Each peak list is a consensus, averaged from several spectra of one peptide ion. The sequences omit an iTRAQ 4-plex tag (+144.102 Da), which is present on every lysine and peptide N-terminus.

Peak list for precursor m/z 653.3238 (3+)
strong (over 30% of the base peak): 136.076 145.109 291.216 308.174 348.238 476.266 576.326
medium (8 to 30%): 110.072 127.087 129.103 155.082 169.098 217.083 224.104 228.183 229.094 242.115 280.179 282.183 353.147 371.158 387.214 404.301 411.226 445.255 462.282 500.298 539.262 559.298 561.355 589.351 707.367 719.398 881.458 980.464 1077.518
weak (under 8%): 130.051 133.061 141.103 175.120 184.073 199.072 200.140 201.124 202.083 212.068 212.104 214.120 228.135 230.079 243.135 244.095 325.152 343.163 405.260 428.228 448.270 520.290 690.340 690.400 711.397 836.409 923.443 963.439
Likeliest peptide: YPAIEYPGSEMNNGK [0.99]
Elemental formula: C81[13C]6H132N20[15N]2O27S | Bonds covered: 12 of 14 | Residues whose order the peaks leave open: P2-A3, E5-Y6
Matched peaks:
136.076 → imm Y
291.216 → y1
476.266 → b3
348.238 → y2
145.109 → intact tag
308.174 → b1
576.326 → y4
589.351 → b4
462.282 → y3
155.082 → internal PG
707.367 → y5
411.226 → internal PAIE
169.098 → internal PA
224.104 → internal PGS-H2O
242.115 → internal PGS
881.458 → b6
559.298 → y4-NH3
980.464 → y8
539.262 → y9^2
127.087 → internal PG-CO
229.094 → internal NN
561.355 → a4
371.158 → internal PGSE
282.183 → internal PAI
387.214 → b2-H2O
280.179 → a1
445.255 → y3-NH3
217.083 → internal SE
1077.518 → y9
448.270 → a3
199.072 → internal SE-H2O
243.135 → internal IE
923.443 → y7
963.439 → y8-NH3
836.409 → y6
690.340 → y5-NH3
141.103 → internal PA-CO

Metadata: The sample is from Plasmodium falciparum. Note that fragmentation was by HCD.